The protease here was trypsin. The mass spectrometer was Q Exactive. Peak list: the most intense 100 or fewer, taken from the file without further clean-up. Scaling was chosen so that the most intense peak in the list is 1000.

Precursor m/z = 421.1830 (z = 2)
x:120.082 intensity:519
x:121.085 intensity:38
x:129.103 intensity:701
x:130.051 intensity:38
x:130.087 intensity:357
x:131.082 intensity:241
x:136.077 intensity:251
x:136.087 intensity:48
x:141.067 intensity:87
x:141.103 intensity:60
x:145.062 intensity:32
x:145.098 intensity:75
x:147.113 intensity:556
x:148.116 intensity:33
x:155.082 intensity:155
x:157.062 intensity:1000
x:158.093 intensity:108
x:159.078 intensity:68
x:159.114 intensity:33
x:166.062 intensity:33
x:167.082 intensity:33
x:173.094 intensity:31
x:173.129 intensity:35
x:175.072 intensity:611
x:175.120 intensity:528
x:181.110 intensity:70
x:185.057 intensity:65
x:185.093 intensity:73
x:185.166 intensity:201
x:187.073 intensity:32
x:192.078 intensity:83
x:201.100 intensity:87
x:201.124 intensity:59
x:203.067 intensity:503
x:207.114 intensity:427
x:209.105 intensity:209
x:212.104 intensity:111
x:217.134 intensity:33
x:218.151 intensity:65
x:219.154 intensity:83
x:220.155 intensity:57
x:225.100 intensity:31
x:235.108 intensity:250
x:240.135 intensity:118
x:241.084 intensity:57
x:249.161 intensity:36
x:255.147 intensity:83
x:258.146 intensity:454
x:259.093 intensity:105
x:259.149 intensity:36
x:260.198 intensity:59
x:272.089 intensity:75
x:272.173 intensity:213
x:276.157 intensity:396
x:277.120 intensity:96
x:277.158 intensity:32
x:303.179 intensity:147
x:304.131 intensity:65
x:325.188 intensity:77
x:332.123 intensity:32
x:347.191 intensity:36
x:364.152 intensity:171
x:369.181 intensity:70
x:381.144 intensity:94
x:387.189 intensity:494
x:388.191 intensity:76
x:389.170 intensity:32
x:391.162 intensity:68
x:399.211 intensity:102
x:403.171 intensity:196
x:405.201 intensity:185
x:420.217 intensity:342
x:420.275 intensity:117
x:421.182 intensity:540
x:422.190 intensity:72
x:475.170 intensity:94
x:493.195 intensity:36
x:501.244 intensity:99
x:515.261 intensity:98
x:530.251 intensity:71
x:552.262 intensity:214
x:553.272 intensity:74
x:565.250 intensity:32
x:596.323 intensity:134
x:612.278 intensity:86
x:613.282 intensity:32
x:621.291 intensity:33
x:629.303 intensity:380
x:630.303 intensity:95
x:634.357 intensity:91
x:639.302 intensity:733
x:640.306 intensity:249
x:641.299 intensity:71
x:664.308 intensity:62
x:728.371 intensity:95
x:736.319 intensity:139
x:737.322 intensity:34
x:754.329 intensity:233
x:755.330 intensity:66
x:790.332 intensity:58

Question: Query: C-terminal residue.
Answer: K, that is, lysine.

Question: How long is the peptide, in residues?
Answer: It contains 7 residues.

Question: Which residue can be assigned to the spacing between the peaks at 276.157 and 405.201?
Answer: A difference of 129.044 is observed; it matches glutamate (E), residue mass 129.043.

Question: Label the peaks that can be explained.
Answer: 147.113: y1 | 276.157: y2 | 405.201: y3 | 552.262: y4 | 639.302: y5 | 754.329: y6 | 203.067: b2 | 129.103: y1-H2O | 130.087: y1-NH3 | 258.146: y2-H2O | 387.189: y3-H2O | 621.291: y5-H2O | 736.319: y6-H2O | 185.057: b2-H2O | 272.089: b3-H2O | 175.072: a2 | 421.182: p^2 | 364.152: internal SFE | 493.195: internal SFEE | 120.082: imm F | 121.085: imm F iso1 | 148.116: y1 iso1 | 259.149: y2-H2O iso1 | 277.158: y2 iso1 | 388.191: y3-H2O iso1 | 640.306: y5 iso1 | 737.322: y6-H2O iso1 | 755.330: y6 iso1

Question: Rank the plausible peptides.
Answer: SDSFEEK
How sure: secure, 99%

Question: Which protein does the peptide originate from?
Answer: Phospho-2-dehydro-3-deoxyheptonate aldolase (At1g22410, Q9SK84), residues 188 to 194; it is shared, with other genes numbering 1.

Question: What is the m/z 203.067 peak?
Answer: The m/z 203.067 peak is b2, meaning the first 2 residues (SD), charge 1+.